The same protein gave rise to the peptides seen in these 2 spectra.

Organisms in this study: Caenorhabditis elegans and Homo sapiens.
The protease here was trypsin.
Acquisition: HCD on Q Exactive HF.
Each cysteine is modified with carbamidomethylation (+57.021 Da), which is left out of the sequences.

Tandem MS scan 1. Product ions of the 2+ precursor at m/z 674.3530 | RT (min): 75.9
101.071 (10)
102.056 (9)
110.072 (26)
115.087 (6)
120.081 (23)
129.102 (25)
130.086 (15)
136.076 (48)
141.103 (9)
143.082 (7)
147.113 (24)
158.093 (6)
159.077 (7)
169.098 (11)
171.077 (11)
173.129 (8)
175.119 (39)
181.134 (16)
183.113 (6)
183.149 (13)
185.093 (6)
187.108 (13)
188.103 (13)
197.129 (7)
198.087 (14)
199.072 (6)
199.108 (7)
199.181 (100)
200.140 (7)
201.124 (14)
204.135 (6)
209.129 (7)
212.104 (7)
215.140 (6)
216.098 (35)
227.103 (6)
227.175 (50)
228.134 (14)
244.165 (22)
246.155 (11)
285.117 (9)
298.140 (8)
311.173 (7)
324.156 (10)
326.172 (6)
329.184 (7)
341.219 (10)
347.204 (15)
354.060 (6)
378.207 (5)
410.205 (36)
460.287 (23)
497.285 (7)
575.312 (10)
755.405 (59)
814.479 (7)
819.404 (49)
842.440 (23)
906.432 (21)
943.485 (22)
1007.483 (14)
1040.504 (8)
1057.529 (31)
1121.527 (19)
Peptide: LLNTSPM[Oxidation]DITAR
Estimated probability: 99%
Not ruled out: none found
Fragment ions: 175.119: y1 +R | 246.155: y2 +A | 347.204: y3 +T | 460.287: y4 +I | 575.312: y5 +D | 819.404: y7 +PM[Oxidation] | 410.205: y7++ | 906.432: y8 +S | 1007.483: y9 +T | 1121.527: y10 +N | 227.175: b2 +LL | 341.219: b3 +N | 158.093: y1-NH3 | 755.405: y7-CH4SO | 378.207: y7-CH4SO++ | 842.440: y8-CH4SO | 943.485: y9-CH4SO | 1057.529: y10-CH4SO | 199.181: a2 | 311.173: internal-LNT-H2O | 329.184: internal-LNT

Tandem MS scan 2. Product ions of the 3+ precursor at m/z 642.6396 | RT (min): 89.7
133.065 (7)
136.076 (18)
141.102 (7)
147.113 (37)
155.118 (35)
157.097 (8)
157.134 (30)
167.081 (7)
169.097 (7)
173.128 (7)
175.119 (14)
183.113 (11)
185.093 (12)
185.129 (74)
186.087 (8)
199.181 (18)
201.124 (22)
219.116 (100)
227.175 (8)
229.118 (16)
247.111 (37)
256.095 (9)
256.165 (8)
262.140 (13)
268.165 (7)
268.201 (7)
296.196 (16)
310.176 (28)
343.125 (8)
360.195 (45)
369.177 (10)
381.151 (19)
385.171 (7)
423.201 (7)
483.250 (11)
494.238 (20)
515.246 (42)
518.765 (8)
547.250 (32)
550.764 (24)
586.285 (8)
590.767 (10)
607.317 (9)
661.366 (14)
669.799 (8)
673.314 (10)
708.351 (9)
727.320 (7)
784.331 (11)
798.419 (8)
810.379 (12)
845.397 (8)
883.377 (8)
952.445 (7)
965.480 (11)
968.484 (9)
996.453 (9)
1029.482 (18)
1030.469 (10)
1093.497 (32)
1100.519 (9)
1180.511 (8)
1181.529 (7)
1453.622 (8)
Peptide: M[Oxidation]VILDGTSPGEHSFEYK
Estimated probability: 99%
Not ruled out: none found
Fragment ions: 147.113: y1 +K | 310.176: y2 +Y | 586.285: y4 +FE | 673.314: y5 +S | 810.379: y6 +H | 996.453: y8 +GE | 1093.497: y9 +P | 547.250: y9++ | 1180.511: y10 +S | 590.767: y10++ | 669.799: y12++ +GT | 1453.622: y13 +D | 727.320: y13++ | 247.111: b2 +M[Oxidation]V | 360.195: b3 +I | 183.113: b2-CH4SO | 296.196: b3-CH4SO | 219.116: a2 | 136.076: imm. Y

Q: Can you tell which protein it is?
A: Calponin-homology (CH) domain-containing protein (fln-1, U4PBJ9, Caenorhabditis elegans).